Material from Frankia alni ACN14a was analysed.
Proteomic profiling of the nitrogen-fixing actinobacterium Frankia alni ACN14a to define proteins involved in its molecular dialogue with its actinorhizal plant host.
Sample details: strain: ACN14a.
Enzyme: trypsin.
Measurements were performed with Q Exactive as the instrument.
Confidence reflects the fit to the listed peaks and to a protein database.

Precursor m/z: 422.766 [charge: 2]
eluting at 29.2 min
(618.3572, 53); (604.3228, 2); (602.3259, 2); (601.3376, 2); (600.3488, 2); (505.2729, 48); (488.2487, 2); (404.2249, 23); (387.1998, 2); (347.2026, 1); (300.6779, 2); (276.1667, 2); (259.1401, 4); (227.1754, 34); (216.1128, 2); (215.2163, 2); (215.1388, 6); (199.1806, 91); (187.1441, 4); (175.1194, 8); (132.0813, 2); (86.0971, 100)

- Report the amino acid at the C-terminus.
  R (arginine).

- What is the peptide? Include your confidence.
  LIITGATR
Estimated probability: 0.99

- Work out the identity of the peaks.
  [(86.0971, "imm. L/I"), (199.1806, "a2"), (618.3572, "y6"), (505.2729, "y5"), (227.1754, "b2"), (404.2249, "y4"), (175.1194, "y1"), (215.1388, "int IT"), (187.1441, "int IT-CO"), (259.1401, "y2-NH3"), (600.3488, "y6-H2O"), (488.2487, "y5-NH3"), (387.1998, "y4-NH3"), (300.6779, "y6-H2O++"), (276.1667, "y2"), (347.2026, "y3")]

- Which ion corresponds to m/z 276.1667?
  Assignment for m/z 276.1667: y2, i.e. the last 2 residues (TR), charge 1+.

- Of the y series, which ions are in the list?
  y1, y2, y3, y4, y5 and y6.

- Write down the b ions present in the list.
  b2.